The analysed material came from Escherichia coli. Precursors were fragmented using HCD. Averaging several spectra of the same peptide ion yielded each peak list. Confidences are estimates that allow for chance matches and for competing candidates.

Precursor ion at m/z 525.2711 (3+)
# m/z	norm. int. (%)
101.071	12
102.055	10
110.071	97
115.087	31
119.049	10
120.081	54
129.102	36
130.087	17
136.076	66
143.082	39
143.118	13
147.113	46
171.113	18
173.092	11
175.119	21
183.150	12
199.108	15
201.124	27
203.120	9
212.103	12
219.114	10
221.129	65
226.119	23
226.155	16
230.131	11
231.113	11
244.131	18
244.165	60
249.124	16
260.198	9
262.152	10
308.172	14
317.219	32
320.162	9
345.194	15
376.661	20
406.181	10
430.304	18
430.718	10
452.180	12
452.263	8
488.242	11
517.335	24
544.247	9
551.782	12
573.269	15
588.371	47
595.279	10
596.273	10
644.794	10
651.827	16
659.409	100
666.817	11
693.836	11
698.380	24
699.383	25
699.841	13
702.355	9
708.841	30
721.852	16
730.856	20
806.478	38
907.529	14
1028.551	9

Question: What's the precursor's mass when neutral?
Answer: 1572.791 Da, from (m/z − 1.00728) × 3.

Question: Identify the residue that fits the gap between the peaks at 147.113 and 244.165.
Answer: The spacing of 97.052 matches proline (P), whose residue mass is 97.053.

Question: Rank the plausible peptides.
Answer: LGTAEIESALVAHPK with a potassium ion in place of a proton (+37.956 Da); the site is not settled (very high, 99%)

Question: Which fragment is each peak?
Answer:
- E immonium, 102.055
- H immonium, 110.071
- y1-H2O, 129.102
- y1-NH3, 130.087
- a2, 143.118
- y1, 147.113
- b2, 171.113
- y2-H2O, 226.155
- y2, 244.165
- int(VAH), 308.172
- y4, 452.263
- y10++, 551.782
- y12++, 651.827
- y13-NH3++, 693.836
- y13++, 702.355
- y14-H2O++, 721.852
- y14++, 730.856

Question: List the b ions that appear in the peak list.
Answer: b2.